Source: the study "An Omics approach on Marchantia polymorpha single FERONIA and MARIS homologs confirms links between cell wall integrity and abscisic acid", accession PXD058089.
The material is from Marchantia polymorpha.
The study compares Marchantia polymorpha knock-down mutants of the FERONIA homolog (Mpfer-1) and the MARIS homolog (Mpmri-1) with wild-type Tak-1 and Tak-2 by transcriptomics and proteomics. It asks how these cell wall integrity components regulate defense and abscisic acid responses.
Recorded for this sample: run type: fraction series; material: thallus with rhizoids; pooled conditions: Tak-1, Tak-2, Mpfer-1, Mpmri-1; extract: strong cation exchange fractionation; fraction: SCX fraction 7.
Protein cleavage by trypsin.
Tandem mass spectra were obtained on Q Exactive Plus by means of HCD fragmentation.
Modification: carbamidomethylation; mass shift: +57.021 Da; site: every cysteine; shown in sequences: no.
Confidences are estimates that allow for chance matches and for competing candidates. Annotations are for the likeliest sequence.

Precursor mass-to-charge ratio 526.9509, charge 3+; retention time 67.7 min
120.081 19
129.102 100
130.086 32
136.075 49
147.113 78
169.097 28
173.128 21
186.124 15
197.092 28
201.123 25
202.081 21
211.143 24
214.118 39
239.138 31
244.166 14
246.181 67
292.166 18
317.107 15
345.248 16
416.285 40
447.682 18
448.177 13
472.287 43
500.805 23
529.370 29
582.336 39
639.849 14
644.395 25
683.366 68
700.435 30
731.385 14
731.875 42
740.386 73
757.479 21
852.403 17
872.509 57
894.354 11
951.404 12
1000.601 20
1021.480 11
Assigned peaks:
129.10	y1-H2O
130.09	y1-NH3
136.08	Imm-Y
147.11	y1
173.13	y3^2
186.12	a2
197.09	b2-NH3
202.08	int NS
214.12	b2
246.18	y2
292.17	int YK
317.11	int NSD
345.25	y3
416.29	y4
500.81	y9^2
529.37	y5
582.34	y10^2
639.85	y11^2
644.40	y6
683.37	y12^2
731.39	y13-H2O^2
731.88	y13-NH3^2
740.39	y13^2
757.48	y7
872.51	y8
1000.60	y9
Best hit: VNSDYKDLDIAVVK
Assignment confidence: very strong, 99%
Formula: C70H115N17O24; Intensity explained: 77%; Cleavages seen: 13 of 13; From protein: ENTH domain-containing protein (AXG93_3524s1160, A0A176WT54); Precursor neutral mass: 1577.831 Da; Order not fixed by the main ion series: none